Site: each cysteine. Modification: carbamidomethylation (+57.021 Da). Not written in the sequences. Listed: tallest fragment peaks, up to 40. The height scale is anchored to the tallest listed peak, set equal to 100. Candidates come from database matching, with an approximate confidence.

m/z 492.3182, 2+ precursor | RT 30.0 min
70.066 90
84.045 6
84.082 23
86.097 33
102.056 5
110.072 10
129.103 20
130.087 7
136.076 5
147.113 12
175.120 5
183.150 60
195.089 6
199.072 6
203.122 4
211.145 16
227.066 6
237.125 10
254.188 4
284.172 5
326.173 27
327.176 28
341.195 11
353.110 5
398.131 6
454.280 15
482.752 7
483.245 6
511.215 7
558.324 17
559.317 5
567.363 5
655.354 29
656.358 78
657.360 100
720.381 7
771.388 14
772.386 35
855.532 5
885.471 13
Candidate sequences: {"KALIPVSQK": "90%"}
PTMs: none; Precursor error: +4.4 ppm; Source protein: Denticleless protein homolog (DTL, Q9NZJ0); Residues: 529-537; Organism: Homo sapiens; Measured neutral mass: 982.622 Da; Order not shown by the fragments: A2-I4, P5-Q8
Identified fragments: 70.066 = immonium P | 86.097 = immonium L/I | 84.082 = immonium K-NH3 | 129.103 = y1-H2O+ | 558.324 = y5+ | 147.113 = y1+ | 130.087 = y1-NH3+ | 84.045 = immonium Q-NH3 | 855.532 = y8+

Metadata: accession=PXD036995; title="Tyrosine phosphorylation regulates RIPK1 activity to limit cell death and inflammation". The specimen is from Homo sapiens. Conditions of this sample: strain: HEK293T; material: cells; genotype: overexpression of Flag-tagged human RIPK1; treatment: anti-Flag pull-down of Flag-RIPK1; extract: anti-Flag immunoprecipitate, in-gel tryptic digest. Peptides were produced with trypsin as the protease. The fragmentation method was HCD, and the measurements were made on Orbitrap Fusion.